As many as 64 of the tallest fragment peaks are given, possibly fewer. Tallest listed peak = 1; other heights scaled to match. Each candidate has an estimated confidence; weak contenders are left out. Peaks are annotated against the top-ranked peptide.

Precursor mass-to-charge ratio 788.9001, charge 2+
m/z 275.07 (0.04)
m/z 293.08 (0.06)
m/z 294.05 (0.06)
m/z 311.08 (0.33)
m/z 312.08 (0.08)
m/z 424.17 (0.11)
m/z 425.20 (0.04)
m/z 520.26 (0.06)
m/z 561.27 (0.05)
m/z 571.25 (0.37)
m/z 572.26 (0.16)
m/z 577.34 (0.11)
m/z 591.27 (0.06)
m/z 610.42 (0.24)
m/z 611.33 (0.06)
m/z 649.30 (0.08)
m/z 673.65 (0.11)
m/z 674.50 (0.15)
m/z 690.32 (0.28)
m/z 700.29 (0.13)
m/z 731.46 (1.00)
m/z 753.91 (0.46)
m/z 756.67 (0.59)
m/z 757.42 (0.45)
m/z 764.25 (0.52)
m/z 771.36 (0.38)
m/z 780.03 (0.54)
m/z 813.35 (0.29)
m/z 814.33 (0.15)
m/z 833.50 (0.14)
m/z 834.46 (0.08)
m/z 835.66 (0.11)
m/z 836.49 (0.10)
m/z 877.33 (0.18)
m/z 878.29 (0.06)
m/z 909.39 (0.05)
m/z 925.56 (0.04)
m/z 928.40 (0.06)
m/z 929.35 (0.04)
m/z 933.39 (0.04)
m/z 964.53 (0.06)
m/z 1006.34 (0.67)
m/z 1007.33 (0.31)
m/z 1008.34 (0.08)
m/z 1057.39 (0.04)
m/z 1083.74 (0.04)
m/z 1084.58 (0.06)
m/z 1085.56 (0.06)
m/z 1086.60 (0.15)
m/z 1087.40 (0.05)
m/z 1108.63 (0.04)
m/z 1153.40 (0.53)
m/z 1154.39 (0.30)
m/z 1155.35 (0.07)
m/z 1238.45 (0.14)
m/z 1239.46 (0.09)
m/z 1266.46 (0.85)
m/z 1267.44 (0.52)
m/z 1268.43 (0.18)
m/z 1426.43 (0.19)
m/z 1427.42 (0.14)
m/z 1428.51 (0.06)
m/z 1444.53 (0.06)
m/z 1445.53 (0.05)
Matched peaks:
ion	m/z
y2 +C[+57.0215]K[+4.0251]	311.08
y3 +I	424.17
y4 +F	571.25
y5 +E	700.29
y6 +I	813.35
y7 +D	928.40
y8 +E	1057.39
y9 2+ +R[+6.0201]	610.42
y11 2+ +IE	731.46
b4	520.26
b5 +E	649.30
b6 +D	764.25
b7 +I	877.33
b8 +E	1006.34
b9 +F	1153.40
b9 2+	577.34
b10 +I	1266.46
b11 +C[+57.0215]	1426.43
y2-H2O	293.08
p-H2O 2+	780.03
y4 M+1	572.26
y6 M+1	814.33
b7 M+1	878.29
y7 M+1	929.35
b8 M+1	1007.33
b9 M+1	1154.39
b10 M+1	1267.44
b11 M+1	1427.42
Candidates: {"DIER[+6.0201]EDIEFIC[+57.0215]K[+4.0251]": 0.99}
Modified residues: a heavy SILAC label on R4, carbamidomethylation on C11 and a SILAC label on K12
Chemical formula: C61[13C]6H103[2H]4N17O24S
Monoisotopic mass: 1575.7848 Da
Error: +0.5 ppm
Share of listed intensity explained: 64%
Bond coverage: 10 of 11
From protein: T-complex protein 1 subunit delta (CCT4, P50991)
Taxon: Homo sapiens
Observed mass: 1575.786 Da
Order not shown by the fragments: I2-E3

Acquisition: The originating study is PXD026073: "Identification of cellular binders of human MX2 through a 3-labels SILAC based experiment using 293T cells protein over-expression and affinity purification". The sample derives from Homo sapiens. Experimental condition: strain: 293T; material: cell lysate; extract: streptavidin affinity purification. Proteins were subjected to digestion with trypsin. Run on LTQ Orbitrap Velos. MS2 resolution: low (0.5 m/z tolerance).